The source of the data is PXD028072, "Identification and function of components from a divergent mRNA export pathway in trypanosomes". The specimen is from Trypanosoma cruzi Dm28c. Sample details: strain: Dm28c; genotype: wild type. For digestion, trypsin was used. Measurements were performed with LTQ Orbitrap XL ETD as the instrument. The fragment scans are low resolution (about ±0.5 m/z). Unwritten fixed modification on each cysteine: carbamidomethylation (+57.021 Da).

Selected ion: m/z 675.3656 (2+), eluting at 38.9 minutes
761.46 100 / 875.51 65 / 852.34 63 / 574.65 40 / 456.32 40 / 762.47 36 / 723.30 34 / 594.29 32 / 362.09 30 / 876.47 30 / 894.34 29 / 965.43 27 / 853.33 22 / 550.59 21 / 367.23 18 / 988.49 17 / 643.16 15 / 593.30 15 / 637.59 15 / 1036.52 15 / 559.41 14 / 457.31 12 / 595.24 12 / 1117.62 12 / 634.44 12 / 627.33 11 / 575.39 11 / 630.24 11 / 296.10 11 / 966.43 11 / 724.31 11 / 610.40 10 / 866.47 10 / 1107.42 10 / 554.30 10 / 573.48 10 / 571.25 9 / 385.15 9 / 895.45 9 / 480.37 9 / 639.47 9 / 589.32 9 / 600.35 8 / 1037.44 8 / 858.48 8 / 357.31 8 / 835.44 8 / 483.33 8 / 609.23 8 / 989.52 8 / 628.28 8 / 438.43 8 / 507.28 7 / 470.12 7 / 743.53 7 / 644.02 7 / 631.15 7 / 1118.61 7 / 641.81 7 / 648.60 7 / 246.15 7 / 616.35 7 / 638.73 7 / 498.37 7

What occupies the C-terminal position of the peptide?
K, lysine.

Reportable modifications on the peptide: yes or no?
The answer is no.

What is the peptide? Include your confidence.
{"TMEINPAHPIVK": "99%"}

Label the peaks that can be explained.
mz,ion
246.15,y(2)
456.32,y(4)
593.30,y(5)
761.46,y(7)
875.51,y(8)
988.49,y(9)
1117.62,y(10)
559.41,y(10)++
362.09,b(3)
589.32,b(5)
894.34,b(8)
575.39,y(5)-H2O
858.48,y(8)-NH3
571.25,b(5)-H2O
457.31,y(4) isotope
762.47,y(7) isotope
876.47,y(8) isotope
895.45,b(8) isotope
989.52,y(9) isotope
1118.61,y(10) isotope

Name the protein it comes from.
Heat shock-like 85 kDa protein (P06660), residues 608 to 619 (other genes whose proteins hold it: 15).

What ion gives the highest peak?
m/z 761.46 = y(7); the last 7 residues (PAHPIVK), charge 1+.